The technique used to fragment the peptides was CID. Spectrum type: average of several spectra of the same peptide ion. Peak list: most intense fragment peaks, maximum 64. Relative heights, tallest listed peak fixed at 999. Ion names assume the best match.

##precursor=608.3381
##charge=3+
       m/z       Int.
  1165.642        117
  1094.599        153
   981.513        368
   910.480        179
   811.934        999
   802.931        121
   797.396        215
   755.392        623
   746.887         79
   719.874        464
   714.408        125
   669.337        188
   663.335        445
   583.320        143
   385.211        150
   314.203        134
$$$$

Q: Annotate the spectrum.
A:
y3 +HTK: 385.211
y5 +HF: 669.337
y6 +Q: 797.396
y7 +L: 910.480
y8 +A: 981.513
y9 +I: 1094.599
y10 +A: 1165.642
y10^2+: 583.320
y11^2+ +C[Carbamidomethyl]: 663.335
y13^2+ +AL: 755.392
y14^2+ +L: 811.934
b3 +TVL: 314.203
y13-NH3^2+: 746.887
y14-H2O^2+: 802.931

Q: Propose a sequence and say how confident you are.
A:
1. TVLALC[Carbamidomethyl]AIALQHFHTK | near certain

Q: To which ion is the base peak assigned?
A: Peak m/z 811.934 -> y14^2+: the last 14 residues (LALCAIALQHFHTK), charge 2+.

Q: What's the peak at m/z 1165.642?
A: The peak at m/z 1165.642 is the ion y10, which here means the last 10 residues (AIALQHFHTK), charge 1+.

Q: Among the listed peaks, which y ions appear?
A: y3, y5, y6, y7, y8, y9, y10, y11, y13 and y14.

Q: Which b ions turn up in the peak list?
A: b3.